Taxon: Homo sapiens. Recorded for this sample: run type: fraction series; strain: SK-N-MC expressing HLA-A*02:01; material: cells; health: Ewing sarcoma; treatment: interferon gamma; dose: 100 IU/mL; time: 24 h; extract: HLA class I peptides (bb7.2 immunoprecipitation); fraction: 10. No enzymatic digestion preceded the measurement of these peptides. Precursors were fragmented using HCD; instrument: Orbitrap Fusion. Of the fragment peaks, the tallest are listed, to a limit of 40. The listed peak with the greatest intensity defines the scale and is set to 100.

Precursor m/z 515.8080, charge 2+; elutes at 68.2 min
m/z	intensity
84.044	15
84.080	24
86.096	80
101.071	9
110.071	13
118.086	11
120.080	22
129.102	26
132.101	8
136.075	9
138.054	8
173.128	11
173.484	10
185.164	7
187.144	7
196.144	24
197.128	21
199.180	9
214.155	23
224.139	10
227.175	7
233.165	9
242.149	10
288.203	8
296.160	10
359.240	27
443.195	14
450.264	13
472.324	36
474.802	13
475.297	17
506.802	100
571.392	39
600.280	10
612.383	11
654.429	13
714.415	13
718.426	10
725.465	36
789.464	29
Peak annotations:
84.04  Q-17 immonium
86.10  L/I immonium
101.07  a1
132.10  y1
214.16  a2
224.14  b2-18
242.15  b2
288.20  y2
296.16  b3-17
359.24  y3
443.20  b4-17
450.26  b8^2
472.32  y4
506.80  prec-18^2
571.39  y5
654.43  y6-64
718.43  y6
725.47  y7-64
789.46  y7
ID: QLAM(+15.99)VIARL
Confidence: 99%
Mods: oxidation on M4
Formula: C45H83N13O12S
Monoisotopic mass: 1029.6005 Da
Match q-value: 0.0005
Measured neutral mass: 1029.601 Da